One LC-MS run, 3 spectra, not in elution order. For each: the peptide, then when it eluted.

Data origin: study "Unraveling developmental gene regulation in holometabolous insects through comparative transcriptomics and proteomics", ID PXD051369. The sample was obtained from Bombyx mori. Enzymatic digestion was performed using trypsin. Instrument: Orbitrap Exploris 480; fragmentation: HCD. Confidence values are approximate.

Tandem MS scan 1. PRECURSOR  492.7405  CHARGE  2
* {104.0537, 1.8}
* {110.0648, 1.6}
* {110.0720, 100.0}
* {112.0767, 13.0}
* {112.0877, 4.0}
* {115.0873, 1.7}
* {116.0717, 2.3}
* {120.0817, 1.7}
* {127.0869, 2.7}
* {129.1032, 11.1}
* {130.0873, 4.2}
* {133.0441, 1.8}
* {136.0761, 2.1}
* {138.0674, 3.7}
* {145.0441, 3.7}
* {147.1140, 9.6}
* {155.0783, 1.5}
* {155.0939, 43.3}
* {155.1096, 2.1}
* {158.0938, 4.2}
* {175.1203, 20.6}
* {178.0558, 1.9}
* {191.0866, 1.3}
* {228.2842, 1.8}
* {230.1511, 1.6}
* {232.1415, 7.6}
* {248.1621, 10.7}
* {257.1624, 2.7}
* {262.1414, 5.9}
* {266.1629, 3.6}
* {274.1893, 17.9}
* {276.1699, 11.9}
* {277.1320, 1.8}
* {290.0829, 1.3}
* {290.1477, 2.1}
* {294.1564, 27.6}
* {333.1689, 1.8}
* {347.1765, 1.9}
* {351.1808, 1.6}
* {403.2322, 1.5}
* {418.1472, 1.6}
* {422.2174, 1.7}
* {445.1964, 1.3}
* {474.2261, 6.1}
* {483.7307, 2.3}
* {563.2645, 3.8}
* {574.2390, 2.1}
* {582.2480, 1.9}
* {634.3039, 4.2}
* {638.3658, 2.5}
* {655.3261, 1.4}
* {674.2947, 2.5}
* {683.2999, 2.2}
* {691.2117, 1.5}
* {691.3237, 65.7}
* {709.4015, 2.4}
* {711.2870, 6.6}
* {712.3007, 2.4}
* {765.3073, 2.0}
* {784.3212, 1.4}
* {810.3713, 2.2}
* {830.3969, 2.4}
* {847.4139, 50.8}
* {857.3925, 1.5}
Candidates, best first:
#1 HK(fo)GAC(cam)EVR, probability 0.90
Fragment matches:
H immonium 110.0720
y6 691.3237
y7 847.4139
b2 294.1564
y1 175.1203
y2 274.1893
b6 711.2870
y1-NH3 158.0938
y5 634.3039
R-NH3 immonium 112.0877
y4 563.2645
a2 266.1629
y2-NH3 257.1624
y6-NH3 674.2947
p-H2O++ 483.7307
a6 683.2999
b5 582.2480
b3-H2O 333.1689
C(cam) immonium 133.0441
b2-NH3 277.1320
b4 422.2174
b3 351.1808
y3 403.2322
internal C(cam)E 290.0829
tR = 17.3 min

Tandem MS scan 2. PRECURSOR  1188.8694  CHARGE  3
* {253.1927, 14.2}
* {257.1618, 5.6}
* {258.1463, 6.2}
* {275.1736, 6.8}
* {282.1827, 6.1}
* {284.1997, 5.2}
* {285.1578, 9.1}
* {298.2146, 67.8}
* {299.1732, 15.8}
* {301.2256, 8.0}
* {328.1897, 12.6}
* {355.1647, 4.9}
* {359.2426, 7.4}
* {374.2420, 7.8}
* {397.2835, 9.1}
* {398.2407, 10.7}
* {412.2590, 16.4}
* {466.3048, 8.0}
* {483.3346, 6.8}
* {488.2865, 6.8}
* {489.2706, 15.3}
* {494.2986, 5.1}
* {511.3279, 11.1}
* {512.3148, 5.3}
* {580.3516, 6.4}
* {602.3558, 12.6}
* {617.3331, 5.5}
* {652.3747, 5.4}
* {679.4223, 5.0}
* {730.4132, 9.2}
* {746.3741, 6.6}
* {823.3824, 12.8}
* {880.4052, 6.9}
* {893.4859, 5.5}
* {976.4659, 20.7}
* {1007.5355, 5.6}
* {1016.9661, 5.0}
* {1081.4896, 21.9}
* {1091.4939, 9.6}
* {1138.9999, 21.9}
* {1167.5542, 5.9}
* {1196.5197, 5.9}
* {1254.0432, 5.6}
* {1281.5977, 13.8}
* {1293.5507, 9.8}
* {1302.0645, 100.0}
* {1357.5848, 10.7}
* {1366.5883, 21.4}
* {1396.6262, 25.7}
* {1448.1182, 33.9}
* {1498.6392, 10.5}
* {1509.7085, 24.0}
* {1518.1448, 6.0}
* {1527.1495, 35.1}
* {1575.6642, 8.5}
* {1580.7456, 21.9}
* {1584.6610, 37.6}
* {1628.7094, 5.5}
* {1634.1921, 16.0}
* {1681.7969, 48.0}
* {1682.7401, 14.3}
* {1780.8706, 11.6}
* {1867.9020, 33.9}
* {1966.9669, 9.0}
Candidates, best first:
#1 ALIVN(deam)GTYEPNDDEC(cam)LNPWRDDTEEEELAR, probability 0.99
Fragment matches:
y21++ 1302.0645
b3 298.2146
y26++ 1584.6610
y25++ 1527.1495
y23++ 1448.1182
y17++ 1081.4896
y18++ 1138.9999
y22++ 1366.5883
y8 976.4659
y27++ 1634.1921
y13++ 823.3824
internal IVN(deam) 328.1897
y22-H2O++ 1357.5848
y24++ 1498.6392
y21-NH3++ 1293.5507
y9 1091.4939
b4 397.2835
y26-H2O++ 1575.6642
y3 359.2426
y14++ 880.4052
y4 488.2865
y6 746.3741
y25-H2O++ 1518.1448
y19++ 1196.5197
y5 617.3331
b7-H2O 652.3747
b5 512.3148
b5-H2O 494.2986
y16++ 1016.9661
tR = 101.0 min

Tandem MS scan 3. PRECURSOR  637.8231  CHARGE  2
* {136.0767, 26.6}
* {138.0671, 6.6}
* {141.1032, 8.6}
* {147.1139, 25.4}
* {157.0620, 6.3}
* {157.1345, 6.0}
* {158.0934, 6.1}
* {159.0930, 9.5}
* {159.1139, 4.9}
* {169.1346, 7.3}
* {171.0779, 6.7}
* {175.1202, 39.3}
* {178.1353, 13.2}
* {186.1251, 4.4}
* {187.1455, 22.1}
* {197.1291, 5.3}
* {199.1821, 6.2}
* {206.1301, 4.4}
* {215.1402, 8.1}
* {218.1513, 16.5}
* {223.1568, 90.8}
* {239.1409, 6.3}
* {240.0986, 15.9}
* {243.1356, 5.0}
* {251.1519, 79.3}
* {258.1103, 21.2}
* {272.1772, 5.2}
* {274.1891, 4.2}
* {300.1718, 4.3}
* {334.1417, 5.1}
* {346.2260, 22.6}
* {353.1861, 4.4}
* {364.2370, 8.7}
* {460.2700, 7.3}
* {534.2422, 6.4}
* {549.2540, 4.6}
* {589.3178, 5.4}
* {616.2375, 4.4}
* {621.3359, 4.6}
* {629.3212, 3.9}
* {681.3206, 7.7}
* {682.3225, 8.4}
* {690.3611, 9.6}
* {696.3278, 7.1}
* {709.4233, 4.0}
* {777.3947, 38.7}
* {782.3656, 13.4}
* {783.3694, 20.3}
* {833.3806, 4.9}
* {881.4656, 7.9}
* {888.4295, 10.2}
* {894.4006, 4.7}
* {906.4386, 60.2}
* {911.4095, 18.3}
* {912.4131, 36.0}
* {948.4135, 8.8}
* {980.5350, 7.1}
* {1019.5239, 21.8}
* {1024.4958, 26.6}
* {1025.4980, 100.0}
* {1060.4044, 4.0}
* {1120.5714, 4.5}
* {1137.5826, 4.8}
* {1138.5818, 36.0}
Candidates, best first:
#1 HLIETFGGAACR, probability 0.99
Fragment matches:
a2 223.1568
b2 251.1519
y1 175.1202
y10 1024.4958
b3-H2O 346.2260
y9 911.4095
y8 782.3656
b3 364.2370
y7 681.3206
y1-NH3 158.0934
y11 1137.5826
tR = 67.3 min